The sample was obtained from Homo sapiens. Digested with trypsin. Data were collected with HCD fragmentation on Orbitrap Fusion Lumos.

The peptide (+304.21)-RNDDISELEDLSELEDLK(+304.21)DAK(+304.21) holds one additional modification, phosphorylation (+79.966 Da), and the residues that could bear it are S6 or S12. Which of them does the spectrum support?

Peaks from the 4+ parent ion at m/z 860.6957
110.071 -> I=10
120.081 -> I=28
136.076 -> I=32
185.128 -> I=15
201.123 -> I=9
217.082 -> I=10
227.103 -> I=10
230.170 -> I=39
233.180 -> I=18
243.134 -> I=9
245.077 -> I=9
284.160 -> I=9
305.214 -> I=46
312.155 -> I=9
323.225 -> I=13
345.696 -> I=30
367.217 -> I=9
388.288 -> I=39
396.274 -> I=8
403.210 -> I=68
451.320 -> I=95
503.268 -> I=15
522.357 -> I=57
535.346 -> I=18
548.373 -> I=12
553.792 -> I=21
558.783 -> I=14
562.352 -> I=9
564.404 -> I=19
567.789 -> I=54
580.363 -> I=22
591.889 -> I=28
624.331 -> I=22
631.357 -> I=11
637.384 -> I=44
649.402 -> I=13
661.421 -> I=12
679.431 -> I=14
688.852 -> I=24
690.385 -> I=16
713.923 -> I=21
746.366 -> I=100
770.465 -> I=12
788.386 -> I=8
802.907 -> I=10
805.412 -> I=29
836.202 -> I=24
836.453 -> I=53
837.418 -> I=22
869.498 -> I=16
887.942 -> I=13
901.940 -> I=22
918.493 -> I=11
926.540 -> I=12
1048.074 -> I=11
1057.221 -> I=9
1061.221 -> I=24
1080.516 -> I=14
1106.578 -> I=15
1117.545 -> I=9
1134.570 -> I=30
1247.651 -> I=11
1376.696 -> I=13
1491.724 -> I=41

Putting the modification on S12 matches b7++ at 567.789, b10++ at 746.366 and b10 at 1491.724; putting it on S6 does not. (+304.21)-RNDDISELEDLS(+79.97)ELEDLK(+304.21)DAK(+304.21), modified at S12.

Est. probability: 0.99
Annotated peaks: [(451.32, "y1"), (522.36, "y2"), (637.38, "y3"), (535.35, "y4++"), (591.89, "y5++"), (649.40, "y6++"), (713.92, "y7++"), (770.47, "y8++"), (690.39, "b3"), (345.70, "b3++"), (805.41, "b4"), (403.21, "b4++"), (918.49, "b5"), (503.27, "b6++"), (1134.57, "b7"), (567.79, "b7++"), (1247.65, "b8"), (624.33, "b8++"), (1376.70, "b9"), (688.85, "b9++"), (1491.72, "b10"), (746.37, "b10++"), (802.91, "b11++"), (869.50, "y10-H3PO4++"), (1048.07, "y13-H3PO4++"), (788.39, "b4-NH3"), (1117.55, "b7-NH3"), (558.78, "b7-H2O++"), (837.42, "b12-H3PO4++"), (901.94, "b13-H3PO4++"), (1080.52, "b16-H3PO4++"), (1106.58, "a7"), (836.20, "precursor-H3PO4++++"), (201.12, "internal IS"), (217.08, "internal SE"), (243.13, "internal EL"), (245.08, "internal ED"), (661.42, "internal DLK(+304.21)"), (305.21, "intact tag"), (836.45, "precursor-H3PO4++++ isotope")]